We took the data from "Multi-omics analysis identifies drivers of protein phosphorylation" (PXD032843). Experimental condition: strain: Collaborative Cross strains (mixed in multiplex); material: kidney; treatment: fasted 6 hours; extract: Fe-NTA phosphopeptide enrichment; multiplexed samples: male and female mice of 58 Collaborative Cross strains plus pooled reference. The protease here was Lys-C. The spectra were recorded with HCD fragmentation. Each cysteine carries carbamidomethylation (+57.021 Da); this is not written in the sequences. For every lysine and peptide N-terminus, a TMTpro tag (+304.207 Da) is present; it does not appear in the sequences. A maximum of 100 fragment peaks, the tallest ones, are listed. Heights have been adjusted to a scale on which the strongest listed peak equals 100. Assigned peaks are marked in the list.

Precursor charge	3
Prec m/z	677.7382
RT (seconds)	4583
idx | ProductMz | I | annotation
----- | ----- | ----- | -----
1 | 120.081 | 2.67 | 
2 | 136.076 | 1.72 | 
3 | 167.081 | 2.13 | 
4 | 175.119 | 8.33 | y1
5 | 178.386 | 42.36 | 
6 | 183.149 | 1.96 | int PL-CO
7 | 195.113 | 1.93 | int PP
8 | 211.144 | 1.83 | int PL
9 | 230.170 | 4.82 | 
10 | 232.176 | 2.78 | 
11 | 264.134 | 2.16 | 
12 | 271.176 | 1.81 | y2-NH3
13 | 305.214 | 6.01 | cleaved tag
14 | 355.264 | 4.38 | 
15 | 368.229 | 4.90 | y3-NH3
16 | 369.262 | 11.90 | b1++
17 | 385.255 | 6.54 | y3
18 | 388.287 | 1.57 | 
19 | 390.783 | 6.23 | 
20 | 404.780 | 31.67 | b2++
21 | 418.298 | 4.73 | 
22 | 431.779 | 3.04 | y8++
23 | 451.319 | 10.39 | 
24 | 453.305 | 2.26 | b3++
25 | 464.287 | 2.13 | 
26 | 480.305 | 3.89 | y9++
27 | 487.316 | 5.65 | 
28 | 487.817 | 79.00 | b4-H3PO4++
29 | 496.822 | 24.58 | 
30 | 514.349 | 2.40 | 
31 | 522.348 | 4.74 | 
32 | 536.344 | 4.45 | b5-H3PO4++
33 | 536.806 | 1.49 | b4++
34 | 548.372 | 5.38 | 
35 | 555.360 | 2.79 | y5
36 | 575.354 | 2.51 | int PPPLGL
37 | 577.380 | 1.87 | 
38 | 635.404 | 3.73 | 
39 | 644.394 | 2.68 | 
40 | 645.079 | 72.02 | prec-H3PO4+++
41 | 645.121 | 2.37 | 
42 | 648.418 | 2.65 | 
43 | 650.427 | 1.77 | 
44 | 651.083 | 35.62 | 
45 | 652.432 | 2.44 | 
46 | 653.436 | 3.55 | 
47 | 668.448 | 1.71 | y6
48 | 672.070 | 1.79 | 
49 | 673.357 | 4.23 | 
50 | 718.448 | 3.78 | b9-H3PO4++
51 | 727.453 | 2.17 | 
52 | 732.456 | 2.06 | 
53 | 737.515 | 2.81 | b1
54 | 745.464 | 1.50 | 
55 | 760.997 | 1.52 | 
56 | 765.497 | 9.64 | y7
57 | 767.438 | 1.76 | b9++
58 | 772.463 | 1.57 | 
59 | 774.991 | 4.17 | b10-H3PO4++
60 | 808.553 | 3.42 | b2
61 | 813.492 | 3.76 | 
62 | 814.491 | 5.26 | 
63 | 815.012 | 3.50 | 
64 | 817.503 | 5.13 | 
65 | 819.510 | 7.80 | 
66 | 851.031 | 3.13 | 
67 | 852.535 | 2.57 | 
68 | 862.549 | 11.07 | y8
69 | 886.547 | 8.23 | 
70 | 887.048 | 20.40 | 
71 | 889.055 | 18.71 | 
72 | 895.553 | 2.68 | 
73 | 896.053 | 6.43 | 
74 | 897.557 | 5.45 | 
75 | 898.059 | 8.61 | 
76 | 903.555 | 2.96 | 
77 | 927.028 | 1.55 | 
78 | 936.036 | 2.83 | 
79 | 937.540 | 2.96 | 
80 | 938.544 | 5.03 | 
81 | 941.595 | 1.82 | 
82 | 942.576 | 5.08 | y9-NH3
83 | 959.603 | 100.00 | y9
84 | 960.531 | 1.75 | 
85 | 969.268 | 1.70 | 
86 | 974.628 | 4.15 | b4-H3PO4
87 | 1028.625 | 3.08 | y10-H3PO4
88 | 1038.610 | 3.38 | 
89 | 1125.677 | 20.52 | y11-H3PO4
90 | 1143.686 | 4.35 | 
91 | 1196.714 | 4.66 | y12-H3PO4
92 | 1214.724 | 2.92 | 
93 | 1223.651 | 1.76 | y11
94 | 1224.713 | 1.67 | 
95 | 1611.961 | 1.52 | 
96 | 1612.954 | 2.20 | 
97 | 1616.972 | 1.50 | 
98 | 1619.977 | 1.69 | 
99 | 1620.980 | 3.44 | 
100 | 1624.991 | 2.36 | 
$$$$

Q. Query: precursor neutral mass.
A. 2030.193 Da; that is (m/z − 1.00728) times 3.

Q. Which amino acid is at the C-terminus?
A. The residue is arginine (R).

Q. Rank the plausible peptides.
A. KAPS[+79.9663]PPPLGLPLR
Confidence: 0.99

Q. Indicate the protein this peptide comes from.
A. Protein Shroom2 (Shroom2, A2ALU4), residues 315 to 327.

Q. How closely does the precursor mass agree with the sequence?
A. A theoretical m/z of 677.7386 puts the error at -0.5 ppm.